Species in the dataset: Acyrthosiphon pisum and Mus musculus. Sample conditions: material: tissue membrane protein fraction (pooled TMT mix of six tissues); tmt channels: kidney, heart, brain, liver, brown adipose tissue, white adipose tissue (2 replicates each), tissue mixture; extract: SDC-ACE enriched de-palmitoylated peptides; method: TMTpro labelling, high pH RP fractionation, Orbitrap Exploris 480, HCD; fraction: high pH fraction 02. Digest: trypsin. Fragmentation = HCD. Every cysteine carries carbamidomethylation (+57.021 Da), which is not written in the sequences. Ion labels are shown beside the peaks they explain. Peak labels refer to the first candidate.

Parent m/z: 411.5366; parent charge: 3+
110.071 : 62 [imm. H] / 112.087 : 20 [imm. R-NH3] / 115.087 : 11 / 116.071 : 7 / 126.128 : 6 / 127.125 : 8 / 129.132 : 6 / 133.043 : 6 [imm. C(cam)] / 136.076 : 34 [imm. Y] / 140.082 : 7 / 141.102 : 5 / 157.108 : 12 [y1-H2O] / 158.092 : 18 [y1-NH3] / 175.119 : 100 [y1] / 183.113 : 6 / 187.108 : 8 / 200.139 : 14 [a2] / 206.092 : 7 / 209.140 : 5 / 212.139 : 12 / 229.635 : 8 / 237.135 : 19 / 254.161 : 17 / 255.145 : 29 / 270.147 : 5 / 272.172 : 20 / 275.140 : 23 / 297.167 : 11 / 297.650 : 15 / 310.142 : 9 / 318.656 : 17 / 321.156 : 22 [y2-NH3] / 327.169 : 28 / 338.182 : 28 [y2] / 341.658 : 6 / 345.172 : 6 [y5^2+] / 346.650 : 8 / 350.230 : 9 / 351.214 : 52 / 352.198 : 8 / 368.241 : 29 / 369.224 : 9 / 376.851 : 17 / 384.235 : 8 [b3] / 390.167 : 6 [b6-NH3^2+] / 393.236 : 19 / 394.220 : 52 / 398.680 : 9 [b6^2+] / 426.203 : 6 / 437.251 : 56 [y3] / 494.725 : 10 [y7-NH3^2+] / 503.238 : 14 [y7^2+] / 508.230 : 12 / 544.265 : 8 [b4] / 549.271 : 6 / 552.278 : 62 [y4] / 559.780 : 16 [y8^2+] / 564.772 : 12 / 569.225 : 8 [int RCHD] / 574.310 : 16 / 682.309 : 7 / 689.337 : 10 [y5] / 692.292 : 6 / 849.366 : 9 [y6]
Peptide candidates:
1. NLRCHDVYR [firm]
Molecular formula: C51H81N19O15S | Intensity explained: 49% | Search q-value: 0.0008 | Protein: Prolyl endopeptidase-like (Prepl, Q8C167) | Position in protein: 222-230 | Species: Mus musculus | Measured neutral mass: 1231.588 Da